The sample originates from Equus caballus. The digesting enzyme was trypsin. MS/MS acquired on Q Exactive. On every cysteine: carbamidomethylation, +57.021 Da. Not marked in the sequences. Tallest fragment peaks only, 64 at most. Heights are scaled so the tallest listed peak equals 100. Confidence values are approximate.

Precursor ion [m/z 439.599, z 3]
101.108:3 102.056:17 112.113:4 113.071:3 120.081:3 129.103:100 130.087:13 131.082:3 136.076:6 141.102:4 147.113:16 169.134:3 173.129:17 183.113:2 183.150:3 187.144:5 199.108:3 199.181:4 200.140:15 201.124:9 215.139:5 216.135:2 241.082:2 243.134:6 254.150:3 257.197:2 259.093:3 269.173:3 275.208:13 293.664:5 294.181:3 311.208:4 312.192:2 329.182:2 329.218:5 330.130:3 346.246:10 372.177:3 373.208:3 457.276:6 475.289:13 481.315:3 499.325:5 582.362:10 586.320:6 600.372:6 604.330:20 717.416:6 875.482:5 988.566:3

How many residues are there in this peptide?
A total of 12 residues.

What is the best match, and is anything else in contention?
- KSLLGTLEEAKK - 99%

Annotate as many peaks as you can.
m/z 147.113: y1
m/z 275.208: y2
m/z 346.246: y3
m/z 475.289: y4
m/z 604.330: y5
m/z 717.416: y6
m/z 875.482: y8
m/z 988.566: y9
m/z 216.135: b2
m/z 329.218: b3
m/z 499.325: b5
m/z 600.372: b6
m/z 129.103: y1-H2O
m/z 130.087: y1-NH3
m/z 257.197: y2-H2O
m/z 457.276: y4-H2O
m/z 586.320: y5-H2O
m/z 293.664: y5-H2O++
m/z 199.108: b2-NH3
m/z 311.208: b3-H2O
m/z 312.192: b3-NH3
m/z 481.315: b5-H2O
m/z 582.362: b6-H2O
m/z 101.108: a1
m/z 329.182: EAK internal
m/z 330.130: EEA internal
m/z 372.177: LEE internal
m/z 102.056: imm. E

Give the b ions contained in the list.
b2, b3, b5 and b6.

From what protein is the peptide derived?
Clusterin (CLU, Q29482), residues 67 to 78.

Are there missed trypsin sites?
2 found, after K1 and K11.